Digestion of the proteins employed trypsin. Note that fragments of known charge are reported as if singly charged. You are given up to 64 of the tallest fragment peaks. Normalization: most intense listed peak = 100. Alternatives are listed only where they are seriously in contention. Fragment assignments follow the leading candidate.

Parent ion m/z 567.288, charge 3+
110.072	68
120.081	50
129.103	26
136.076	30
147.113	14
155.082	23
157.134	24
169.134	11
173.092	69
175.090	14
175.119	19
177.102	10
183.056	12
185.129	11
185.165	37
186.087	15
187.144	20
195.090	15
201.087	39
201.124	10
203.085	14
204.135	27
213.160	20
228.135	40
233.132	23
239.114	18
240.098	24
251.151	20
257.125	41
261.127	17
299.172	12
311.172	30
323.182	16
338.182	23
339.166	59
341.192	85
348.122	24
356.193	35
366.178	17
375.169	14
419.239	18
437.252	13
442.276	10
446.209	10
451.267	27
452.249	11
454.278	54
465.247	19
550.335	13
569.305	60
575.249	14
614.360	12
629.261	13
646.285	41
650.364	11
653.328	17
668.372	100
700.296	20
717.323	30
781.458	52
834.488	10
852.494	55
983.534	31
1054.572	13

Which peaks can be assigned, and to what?
y1 147.113; y2 204.135; y3 341.192; y4 454.278; y5 569.305; y6 668.372; y7 781.458; y8 852.494; y9 983.534; y10 1054.572; b2 201.087; b3 348.122; b5 575.249; b6 646.285; b7 717.323; y1-18 129.103; y3-18 323.182; y4-17 437.252; y6-18 650.364; y8-18 834.488; b6-17 629.261; b7-64 653.328; b7-17 700.296; a2 173.092; int. AI-28 157.134; int. AM-28 175.090; int. AI 185.129; int. IV-28 185.165; int. NA 186.087; int. HG 195.090; int. AM 203.085; int. IV 213.160; int. LN 228.135; int. M[+15.9949]L-28 233.132; int. LH 251.151; int. NAA 257.125; int. M[+15.9949]L 261.127; int. LNA 299.172; int. DLH 366.178; int. M[+15.9949]LN 375.169; int. M[+15.9949]LNA 446.209; int. VDLH 465.247; H immonium 110.072

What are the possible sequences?
1. AEM[+15.9949]LNAAMAIVDLHGK (prob. 99%)

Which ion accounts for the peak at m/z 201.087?
That peak, m/z 201.087, is b2: the first 2 residues (AE), charge 1+.

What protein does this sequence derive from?
LOW QUALITY PROTEIN: eIF-2-alpha kinase activator GCN1 (LOC118266886, A0A9R0EI93, Spodoptera frugiperda), residues 1261 to 1276; number of other genes with the same peptide: 2.

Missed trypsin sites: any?
None were missed.

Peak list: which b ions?
b2, b3, b5, b6 and b7.